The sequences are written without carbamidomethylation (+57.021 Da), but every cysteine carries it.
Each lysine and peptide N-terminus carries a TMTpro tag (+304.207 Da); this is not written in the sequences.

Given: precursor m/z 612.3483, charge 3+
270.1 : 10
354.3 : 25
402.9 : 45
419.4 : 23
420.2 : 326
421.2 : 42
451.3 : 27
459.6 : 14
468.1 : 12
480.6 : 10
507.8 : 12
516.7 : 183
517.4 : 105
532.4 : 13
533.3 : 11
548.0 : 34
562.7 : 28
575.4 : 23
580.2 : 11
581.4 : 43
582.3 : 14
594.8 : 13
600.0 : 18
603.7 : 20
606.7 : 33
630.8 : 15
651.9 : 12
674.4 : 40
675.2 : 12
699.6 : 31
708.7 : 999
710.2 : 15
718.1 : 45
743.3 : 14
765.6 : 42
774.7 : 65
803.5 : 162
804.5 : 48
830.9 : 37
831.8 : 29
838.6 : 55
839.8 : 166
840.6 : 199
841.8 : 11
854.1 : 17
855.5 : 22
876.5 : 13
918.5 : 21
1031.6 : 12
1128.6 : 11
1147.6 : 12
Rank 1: N[Deamidated]LRDIDEVSSLLR
Certainty: 90%
PTMs: deamidation on N1
Molecular formula: C72[13C]7H136N20[15N]2O27
Calculated mass: 1834.0121 Da
Mass error: +6.0 ppm
Share of listed intensity explained: 65%
Source protein: T-complex protein 1 subunit theta (CCT8, P50990)
Position in protein: 153-165
Fragment ions:
575.4	y5
803.5	y7
918.5	y8
1031.6	y9
708.7	y12²⁺
420.2	b1
804.5	b4
581.4	b7²⁺
718.1	b10²⁺
774.7	b11²⁺
830.9	b12²⁺
699.6	y12-H2O²⁺
765.6	b11-H2O²⁺
516.7	b6²⁺ or y9²⁺
421.2	b1 isotope

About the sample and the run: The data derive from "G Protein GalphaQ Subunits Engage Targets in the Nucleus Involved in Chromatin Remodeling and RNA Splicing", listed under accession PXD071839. Sample source (organism): Homo sapiens. The protease used was trypsin. These are CID spectra acquired on Orbitrap Fusion. Expect fragment mass errors of up to 0.5 m/z.